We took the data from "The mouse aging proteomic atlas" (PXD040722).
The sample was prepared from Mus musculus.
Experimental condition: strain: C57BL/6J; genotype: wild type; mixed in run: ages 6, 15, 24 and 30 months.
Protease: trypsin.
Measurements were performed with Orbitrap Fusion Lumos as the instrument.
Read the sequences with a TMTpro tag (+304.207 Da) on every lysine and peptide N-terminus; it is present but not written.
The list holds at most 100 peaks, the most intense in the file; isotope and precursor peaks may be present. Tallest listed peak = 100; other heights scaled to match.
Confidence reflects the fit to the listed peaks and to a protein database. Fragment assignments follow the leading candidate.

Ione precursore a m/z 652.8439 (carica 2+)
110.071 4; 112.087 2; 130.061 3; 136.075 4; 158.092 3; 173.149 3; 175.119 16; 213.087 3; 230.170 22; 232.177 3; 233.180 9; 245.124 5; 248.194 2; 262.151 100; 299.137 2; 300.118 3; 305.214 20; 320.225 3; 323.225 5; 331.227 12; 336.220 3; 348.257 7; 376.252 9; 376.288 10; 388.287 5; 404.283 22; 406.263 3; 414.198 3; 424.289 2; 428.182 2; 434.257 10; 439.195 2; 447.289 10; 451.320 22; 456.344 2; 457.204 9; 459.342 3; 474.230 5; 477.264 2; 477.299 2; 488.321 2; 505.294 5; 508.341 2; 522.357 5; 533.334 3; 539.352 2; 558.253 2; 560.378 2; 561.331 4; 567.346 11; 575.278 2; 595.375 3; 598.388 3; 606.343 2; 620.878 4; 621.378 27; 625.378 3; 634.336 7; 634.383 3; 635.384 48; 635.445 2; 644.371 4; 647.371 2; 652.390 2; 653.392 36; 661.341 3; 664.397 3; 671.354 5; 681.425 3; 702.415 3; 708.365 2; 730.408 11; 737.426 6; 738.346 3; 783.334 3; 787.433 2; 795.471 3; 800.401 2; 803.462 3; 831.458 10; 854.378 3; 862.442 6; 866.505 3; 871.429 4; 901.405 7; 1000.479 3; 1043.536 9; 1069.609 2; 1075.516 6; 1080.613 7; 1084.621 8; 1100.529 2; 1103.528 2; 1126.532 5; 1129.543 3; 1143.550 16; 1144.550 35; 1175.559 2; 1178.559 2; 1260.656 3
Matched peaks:
ion	m/z
y(1) +R	175.119
y(2) +S	262.151
y(4) +PD	474.230
y(5) +T	575.278
y(6) +Y	738.346
y(7) +Y	901.405
b(1) +V	404.283
b(2) +Y	567.346
b(3) +Y	730.408
b(4) +T	831.458
b(6) +PD	1043.536
y(1)-NH3	158.092
y(2)-NH3	245.124
y(4)-NH3	457.204
y(5)-NH3	558.253
a(1)	376.288
a(2)	539.352
a(3)	702.415
a(4)	803.462
internal PDS	300.118
internal YYT	428.182
immonium R-NH3	112.087
immonium Y	136.075
intact tag	305.214
Possible sequences:
1. VYYTPDSR	99%
Modifications: only the fixed ones
Elemental formula: C53[13C]7H90N12[15N]2O18
Intensity explained: 36%
Bonds covered: 6 of 7
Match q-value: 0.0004
Taxon: Mus musculus
Precursor neutral mass: 1303.673 Da
Residues the ladder does not order: P5-D6